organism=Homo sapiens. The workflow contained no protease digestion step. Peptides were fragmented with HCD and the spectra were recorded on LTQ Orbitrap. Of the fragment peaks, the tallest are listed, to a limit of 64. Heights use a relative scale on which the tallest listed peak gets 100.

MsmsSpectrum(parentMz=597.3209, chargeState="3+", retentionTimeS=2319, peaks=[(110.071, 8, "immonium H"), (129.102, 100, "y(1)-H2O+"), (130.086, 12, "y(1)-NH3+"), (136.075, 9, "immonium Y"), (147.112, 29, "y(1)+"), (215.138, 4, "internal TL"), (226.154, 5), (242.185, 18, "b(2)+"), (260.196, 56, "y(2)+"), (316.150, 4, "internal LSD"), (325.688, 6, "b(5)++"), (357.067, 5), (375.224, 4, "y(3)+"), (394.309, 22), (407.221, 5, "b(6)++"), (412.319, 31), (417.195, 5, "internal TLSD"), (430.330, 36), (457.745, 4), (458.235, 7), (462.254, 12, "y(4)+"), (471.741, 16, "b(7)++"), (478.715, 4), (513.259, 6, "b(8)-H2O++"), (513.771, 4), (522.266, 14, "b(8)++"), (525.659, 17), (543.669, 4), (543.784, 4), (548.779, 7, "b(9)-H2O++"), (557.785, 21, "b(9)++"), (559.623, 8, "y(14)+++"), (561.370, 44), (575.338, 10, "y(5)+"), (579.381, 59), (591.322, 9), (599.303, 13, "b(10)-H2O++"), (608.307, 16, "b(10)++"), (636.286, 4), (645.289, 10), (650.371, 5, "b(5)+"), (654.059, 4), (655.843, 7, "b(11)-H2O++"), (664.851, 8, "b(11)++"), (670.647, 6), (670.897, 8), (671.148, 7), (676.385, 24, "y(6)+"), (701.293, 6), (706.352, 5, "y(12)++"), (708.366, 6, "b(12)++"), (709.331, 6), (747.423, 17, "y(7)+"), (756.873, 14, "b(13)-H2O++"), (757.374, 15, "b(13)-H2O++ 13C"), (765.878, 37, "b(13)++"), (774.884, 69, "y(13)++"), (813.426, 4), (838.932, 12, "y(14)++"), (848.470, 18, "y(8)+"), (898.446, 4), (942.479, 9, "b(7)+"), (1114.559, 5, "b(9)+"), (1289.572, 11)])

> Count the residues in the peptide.
Number of residues: 15.

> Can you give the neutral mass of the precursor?
By the relation M = (m/z − 1.00728) × 3, M is 1788.941 Da.

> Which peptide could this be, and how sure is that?
LKHRDYETATLSDIK
Confidence: 99%